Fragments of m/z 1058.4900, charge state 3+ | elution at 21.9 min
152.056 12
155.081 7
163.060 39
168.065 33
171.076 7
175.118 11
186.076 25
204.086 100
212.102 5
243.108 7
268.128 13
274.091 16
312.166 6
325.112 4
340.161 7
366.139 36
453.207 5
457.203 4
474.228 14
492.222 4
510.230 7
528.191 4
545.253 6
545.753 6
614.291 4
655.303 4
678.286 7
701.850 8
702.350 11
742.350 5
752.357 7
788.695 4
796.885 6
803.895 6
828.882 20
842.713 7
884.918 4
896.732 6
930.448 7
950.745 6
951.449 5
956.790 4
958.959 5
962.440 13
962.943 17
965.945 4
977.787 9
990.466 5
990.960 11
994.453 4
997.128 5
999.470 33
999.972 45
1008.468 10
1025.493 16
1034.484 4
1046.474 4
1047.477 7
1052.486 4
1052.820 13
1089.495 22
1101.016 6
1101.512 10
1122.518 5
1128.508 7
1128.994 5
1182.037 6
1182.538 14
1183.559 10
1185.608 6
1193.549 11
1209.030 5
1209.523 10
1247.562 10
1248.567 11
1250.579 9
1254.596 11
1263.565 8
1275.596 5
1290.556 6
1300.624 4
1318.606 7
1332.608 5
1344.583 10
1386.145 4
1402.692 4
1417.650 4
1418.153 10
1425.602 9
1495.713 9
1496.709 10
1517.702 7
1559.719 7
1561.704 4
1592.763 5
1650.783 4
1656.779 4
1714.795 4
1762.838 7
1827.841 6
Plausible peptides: {"GGAGPP(ox)GP(ox)EGGKGAAGPP(ox)GPP(ox)GAAGTP(ox)GLQGM(ox)P(ox)GER": 0.35}
Peaks accounted for: 175.118: y1; 243.108: b4; 268.128: GPP(ox) internal; 312.166: a5; 340.161: b5; 453.207: b6; 457.203: y4-NH3; 474.228: y4; 492.222: b7-H2O; 510.230: b7; 545.253: y10 2+; 545.753: y10 2+ isotope; 614.291: y6-CH4SO; 678.286: y6; 742.350: y7-CH4SO; 796.885: y17-CH4SO 2+; 828.882: y17 2+; 930.448: y20-CH4SO 2+; 958.959: y21-CH4SO 2+; 962.440: y20 2+; 962.943: y20 2+ isotope; 990.960: y21 2+; 994.453: b12; 1025.493: y10-CH4SO; 1034.484: b26-NH3 2+; 1052.486: precursor-H2O 3+; 1052.820: precursor-NH3 3+; 1089.495: y10; 1122.518: b14; 1183.559: y12-CH4SO; 1193.549: b15; 1247.562: y12; 1248.567: b30 2+; 1250.579: b16; 1254.596: y13-CH4SO; 1300.624: y29-CH4SO 2+; 1318.606: y13; 1332.608: y29 2+; 1417.650: y31 2+; 1418.153: y31 2+ isotope; 1495.713: y16-CH4SO; 1496.709: y16-CH4SO isotope; 1517.702: b19; 1559.719: y16; 1592.763: y17-CH4SO; 1656.779: y17; 1762.838: y19-CH4SO

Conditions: The peptides come from proteins digested with trypsin. Fragmentation method: HCD.